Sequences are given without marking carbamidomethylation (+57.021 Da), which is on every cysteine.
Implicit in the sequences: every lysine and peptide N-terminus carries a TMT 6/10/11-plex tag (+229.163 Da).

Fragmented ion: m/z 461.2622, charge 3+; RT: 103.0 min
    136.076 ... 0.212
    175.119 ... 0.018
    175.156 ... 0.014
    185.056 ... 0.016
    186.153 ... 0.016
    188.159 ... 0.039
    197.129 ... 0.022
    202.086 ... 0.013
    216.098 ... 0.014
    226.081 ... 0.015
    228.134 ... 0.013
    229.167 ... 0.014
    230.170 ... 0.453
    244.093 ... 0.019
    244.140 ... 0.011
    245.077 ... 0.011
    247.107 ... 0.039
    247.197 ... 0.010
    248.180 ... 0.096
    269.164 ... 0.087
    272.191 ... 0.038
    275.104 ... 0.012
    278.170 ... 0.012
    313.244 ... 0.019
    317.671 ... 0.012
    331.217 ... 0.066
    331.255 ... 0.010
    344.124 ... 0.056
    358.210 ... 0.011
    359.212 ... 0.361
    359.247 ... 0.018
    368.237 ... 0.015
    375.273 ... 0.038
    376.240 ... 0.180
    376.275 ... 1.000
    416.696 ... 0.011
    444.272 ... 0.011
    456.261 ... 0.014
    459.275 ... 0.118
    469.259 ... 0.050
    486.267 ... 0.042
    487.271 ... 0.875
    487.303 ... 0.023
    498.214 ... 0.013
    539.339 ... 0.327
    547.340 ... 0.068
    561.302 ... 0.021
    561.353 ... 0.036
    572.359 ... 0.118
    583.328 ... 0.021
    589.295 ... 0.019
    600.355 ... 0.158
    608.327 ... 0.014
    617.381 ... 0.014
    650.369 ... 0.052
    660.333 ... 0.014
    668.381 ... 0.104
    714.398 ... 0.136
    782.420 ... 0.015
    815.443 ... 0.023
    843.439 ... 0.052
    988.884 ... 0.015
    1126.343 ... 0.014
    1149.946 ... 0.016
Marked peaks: y1 (376.28); y2 (539.34); y3 (668.38); y4 (782.42); b1 (359.21); b2 (487.27); b3 (600.36); b4 (714.40); b5 (843.44); y1-NH3 (359.25); y3-H2O (650.37); b2-H2O (469.26); b3-NH3 (583.33); a1 (331.22); a2 (459.28); a3 (572.36); a5 (815.44); int NE-CO (216.10); int NE-H2O (226.08); int LN (228.13); int NE (244.09); Imm-Y (136.08); cleaved tag (230.17)
What it could be:
1. EQLNEYK (0.99)
Modified residues: only the fixed ones | Monoisotopic mass: 1380.7655 Da | Error: -0.5 ppm | Backbone bonds with an ion: 6 of 6 | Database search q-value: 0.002 | Protein match: Plectin (PLEC, Q15149) | Protein positions: 909-915 | Measured neutral mass: 1380.765 Da | Residues whose order the peaks leave open: none

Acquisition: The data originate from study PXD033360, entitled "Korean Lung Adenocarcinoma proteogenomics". Sample organism: Homo sapiens. Recorded for this sample: material: lung tissue; clinical group: never-smoker lung adenocarcinoma without EGFR or ALK alteration; extract: tryptic peptides, high-pH reversed-phase fraction, global proteome; fraction: 5. Proteolytic enzyme: trypsin. Instrument: Q Exactive (fragmentation by HCD).